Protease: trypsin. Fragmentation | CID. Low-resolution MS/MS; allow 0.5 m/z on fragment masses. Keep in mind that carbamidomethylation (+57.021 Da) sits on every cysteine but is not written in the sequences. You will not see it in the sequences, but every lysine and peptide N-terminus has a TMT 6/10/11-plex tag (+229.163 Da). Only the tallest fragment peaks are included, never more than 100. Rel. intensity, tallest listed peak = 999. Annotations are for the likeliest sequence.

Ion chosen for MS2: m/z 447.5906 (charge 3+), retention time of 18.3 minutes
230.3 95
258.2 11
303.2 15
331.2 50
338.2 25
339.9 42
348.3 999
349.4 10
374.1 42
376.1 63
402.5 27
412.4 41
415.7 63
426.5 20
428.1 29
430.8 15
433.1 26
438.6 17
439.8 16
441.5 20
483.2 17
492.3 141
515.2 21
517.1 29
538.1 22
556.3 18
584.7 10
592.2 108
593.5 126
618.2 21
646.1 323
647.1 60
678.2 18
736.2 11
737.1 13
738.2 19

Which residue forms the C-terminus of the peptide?
Lysine (K).

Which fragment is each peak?
331.2 [b1], 348.3 [y3(2+)], 376.1 [y1], 428.1 [b2-H2O], 515.2 [y2-NH3], 517.1 [b3], 646.1 [b4], 647.1 [b4 M+1]

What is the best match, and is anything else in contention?
TDAEYRK [highly likely]

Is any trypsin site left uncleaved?
1: after R6.

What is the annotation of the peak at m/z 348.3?
The peak at m/z 348.3 belongs to y3(2+), i.e. the last 3 residues (YRK), charge 2+.